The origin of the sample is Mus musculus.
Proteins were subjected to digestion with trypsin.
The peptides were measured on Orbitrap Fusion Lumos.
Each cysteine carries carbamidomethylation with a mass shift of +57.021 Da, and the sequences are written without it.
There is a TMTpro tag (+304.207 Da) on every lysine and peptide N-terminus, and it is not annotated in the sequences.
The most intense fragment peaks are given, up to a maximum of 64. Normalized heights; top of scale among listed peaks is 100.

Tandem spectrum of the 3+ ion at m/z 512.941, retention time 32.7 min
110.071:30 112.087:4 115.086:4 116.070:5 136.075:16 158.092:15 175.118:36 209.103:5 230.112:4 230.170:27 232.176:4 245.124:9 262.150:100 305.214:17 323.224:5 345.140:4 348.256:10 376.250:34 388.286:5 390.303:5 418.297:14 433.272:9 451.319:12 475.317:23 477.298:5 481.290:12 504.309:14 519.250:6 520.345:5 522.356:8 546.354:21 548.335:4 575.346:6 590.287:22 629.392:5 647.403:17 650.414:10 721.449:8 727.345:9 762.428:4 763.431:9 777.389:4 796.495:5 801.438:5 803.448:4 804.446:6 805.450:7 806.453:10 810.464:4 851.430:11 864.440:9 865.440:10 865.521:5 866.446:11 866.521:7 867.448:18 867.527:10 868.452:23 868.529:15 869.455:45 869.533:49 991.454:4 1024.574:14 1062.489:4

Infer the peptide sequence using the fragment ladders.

The 3+ precursor ion, m/z 512.941, has neutral mass 1535.801 Da.

Reading the y ions from the C-terminus, with water plus a proton (19.018) as the start:
y1 175.118: +156.100 = R
y 519.250: +344.132 = an unread stretch
y 590.287: +71.037 = A
y 727.345: +137.058 = H
y 991.454: +264.109 = tentatively T + Y, order unknown
y 1062.489: +71.035 = A
End of the y ladder to MH+: 474.32 = tentatively A + V, or G + L/I, after taking off the terminal +304.21, order unknown

b series from the N-terminal end, starting value H+ (1.007):
b1 376.250: +375.243 = A with the terminal +304.21
b2 475.317: +99.067 = V
b3 546.354: +71.037 = A
b4 647.403: +101.049 = T
b5 810.464: +163.061 = Y

Partial sequence: AVATYHA<344.132>R.

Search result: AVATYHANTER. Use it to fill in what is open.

- NTE: calculated 344.133, observed 344.132
The peptide's calculated mass is 1535.802 Da.

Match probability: 0.99
Fragment ions: H immonium 110.07 | R-NH3 immonium 112.09 | Y immonium 136.08 | y(1)-NH3 158.09 | y(1) 175.12 | tag ion 305.21 | internal-NTE 345.14 | a(1) 348.26 | b(1) 376.25 | b(2) 475.32 | y(4) 519.25 | b(3) 546.35 | y(5) 590.29 | b(4)-H2O 629.39 | b(4) 647.40 | y(6) 727.35 | b(5) 810.46 | y(8) 991.45 | y(9) 1062.49